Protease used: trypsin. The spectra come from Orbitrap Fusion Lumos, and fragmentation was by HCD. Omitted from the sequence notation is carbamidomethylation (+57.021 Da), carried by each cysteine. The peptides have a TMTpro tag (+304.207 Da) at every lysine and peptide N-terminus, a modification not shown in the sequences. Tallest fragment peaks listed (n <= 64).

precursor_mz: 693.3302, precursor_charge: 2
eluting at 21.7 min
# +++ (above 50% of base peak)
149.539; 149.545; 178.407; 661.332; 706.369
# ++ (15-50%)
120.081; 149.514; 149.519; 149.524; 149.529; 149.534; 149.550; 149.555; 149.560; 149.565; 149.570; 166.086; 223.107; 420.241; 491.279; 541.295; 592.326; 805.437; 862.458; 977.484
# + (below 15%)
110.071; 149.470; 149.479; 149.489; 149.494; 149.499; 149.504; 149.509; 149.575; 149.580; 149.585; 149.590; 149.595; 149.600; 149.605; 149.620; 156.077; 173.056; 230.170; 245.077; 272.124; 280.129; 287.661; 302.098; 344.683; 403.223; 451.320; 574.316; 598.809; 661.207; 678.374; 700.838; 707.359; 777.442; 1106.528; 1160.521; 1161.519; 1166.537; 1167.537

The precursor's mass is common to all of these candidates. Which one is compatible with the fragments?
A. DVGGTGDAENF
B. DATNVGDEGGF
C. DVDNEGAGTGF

Answer: B
b and y ions that find a matching peak: 5 for A, 11 for B and 3 for C.

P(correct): 99%
Fragment ions: immonium F 120.081, y1 166.086, y2 223.107, int VGD 272.124, y3 280.129, int GDE 302.098, b1 420.241, b2 491.279, b3-H2O 574.316, b3 592.326, a4 678.374, b4 706.369, a5 777.442, b5 805.437, b6 862.458, b7 977.484, b8 1106.528